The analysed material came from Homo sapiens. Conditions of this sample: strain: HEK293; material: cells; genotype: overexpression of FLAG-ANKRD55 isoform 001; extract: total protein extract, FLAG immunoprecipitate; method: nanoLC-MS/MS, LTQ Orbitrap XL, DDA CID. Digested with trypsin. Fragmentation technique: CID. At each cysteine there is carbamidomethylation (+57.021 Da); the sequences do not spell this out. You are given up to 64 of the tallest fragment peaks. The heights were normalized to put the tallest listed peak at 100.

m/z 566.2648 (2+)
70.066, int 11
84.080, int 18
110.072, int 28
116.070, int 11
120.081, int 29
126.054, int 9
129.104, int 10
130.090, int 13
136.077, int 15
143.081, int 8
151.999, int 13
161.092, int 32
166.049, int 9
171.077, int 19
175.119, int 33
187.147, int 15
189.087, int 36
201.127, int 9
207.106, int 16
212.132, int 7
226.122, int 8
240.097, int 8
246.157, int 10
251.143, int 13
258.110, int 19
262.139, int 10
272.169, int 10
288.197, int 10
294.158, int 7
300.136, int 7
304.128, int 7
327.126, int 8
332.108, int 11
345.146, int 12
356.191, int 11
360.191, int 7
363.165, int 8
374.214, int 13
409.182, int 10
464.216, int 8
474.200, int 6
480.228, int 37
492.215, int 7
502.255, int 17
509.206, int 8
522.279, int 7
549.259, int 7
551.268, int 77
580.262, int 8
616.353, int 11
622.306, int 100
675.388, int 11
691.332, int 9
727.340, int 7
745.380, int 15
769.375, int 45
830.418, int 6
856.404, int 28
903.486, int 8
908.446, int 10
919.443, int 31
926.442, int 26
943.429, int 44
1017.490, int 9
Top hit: TSSSFAAAM(diox)AR, 0.85
Monoisotopic mass: 1130.5026 Da | Backbone bonds with an ion: 9 of 10 | Source protein: Multifunctional protein CAD (CAD, P27708) | Protein's organism: Homo sapiens | Observed mass: 1130.515 Da
What each peak is:
y1	175.119
y2	246.157
y3	409.182
y4	480.228
y5	551.268
y6	622.306
y7	769.375
y8	856.404
y9	943.429
b2	189.087
b2-H2O	171.077
b3-H2O	258.110
b4-H2O	345.146
b5-H2O	492.215
a2	161.092
internal AA	143.081
immonium F	120.081